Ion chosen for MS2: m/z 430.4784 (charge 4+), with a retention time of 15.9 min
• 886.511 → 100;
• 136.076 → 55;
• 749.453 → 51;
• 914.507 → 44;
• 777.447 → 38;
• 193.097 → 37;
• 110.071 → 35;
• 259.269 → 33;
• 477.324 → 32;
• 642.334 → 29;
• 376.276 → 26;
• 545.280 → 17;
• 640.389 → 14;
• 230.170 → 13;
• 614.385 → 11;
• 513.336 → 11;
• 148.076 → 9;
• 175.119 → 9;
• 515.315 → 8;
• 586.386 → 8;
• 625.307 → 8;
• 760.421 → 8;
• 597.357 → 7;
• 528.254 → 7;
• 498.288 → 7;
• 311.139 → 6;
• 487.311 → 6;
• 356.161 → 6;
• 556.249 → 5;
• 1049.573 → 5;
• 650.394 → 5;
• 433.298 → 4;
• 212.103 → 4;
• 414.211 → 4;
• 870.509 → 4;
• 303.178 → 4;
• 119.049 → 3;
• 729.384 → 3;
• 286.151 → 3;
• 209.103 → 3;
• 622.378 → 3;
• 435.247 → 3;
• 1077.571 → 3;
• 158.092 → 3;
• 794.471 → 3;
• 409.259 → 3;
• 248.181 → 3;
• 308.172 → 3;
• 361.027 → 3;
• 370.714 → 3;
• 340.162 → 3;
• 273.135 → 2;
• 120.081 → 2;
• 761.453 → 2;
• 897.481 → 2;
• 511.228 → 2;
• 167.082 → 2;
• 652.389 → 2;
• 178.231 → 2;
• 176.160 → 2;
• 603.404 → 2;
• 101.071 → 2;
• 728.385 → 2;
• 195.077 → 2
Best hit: [TMT6plex]-REVYHYPNQQR
Chance of being right: 0.99
Modifications: a TMT 6/10/11-plex tag on the N-terminus
Calculated mass: 1717.8851 Da
Precursor error: -0.4 ppm
Intensity explained: 66%
Bonds covered: 8 of 10
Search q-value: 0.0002
Source protein: Laccase (cotA, P07788)
Protein's organism: Bacillus subtilis
Residues whose order the peaks leave open: R1-E2, N8-Q9
Assigned peaks: y1 175.12, y2 303.18, y4 545.28, y5 642.33, b2 515.32, b3 614.39, b4 777.45, b5 914.51, b6 1077.57, y1-NH3 158.09, y2-NH3 286.15, y3-NH3 414.21, y4-NH3 528.25, y5-NH3 625.31, b2-NH3 498.29, b3-NH3 597.36, b4-NH3 760.42, b5-NH3 897.48, a3 586.39, a4 749.45, a5 886.51, a6 1049.57, PN internal 212.10, PNQ internal 340.16, immonium Q 101.07, immonium H 110.07, immonium Y 136.08, cleaved tag 230.17

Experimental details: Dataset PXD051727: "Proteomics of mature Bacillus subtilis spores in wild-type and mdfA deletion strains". Species: Bacillus subtilis PY79. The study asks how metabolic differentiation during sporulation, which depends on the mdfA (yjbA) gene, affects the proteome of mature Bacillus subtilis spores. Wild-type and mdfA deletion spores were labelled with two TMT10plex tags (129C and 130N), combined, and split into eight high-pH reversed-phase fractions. Cleaved with trypsin. The mass spectrometer was Orbitrap Fusion.